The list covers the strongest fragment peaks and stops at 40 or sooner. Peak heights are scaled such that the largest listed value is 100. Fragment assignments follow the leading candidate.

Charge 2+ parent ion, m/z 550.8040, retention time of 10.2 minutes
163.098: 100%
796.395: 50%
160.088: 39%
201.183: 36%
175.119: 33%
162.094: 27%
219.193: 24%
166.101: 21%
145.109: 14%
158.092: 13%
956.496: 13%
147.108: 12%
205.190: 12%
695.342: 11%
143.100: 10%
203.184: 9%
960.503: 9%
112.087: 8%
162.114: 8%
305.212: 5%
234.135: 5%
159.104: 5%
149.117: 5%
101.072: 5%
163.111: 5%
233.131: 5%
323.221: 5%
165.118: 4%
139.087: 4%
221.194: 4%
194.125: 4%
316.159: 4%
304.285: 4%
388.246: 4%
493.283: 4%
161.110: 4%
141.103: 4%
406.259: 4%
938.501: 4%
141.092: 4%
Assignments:
101.072 → immonium Q
112.087 → immonium R-NH3
158.092 → y1-NH3
175.119 → y1
305.212 → tag ion
316.159 → y3-NH3
406.259 → b1
493.283 → b2
695.342 → y6
Rank 1: [iTRAQ8plex]-TSFQTGR
ID confidence: probable, 90%
Modified residues: an iTRAQ 8-plex tag on the N-terminus; Precursor error: +0.5 ppm; Explained intensity: 16%; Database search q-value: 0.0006; Precursor neutral mass: 1099.593 Da; Stretches of unproven order: F3-G6

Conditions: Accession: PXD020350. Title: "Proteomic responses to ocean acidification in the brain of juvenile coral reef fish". The sample is from Acanthochromis polyacanthus. Recorded for this sample: material: whole brain; time: juvenile, 5 weeks old; extract: protein, tryptic peptides, SCX fractionated; mixed channels: control and elevated CO2 (short-term, long-term, inter-generational) for sensitive and tolerant parental phenotypes. Proteins were digested with trypsin. Instrument = Q Exactive HF.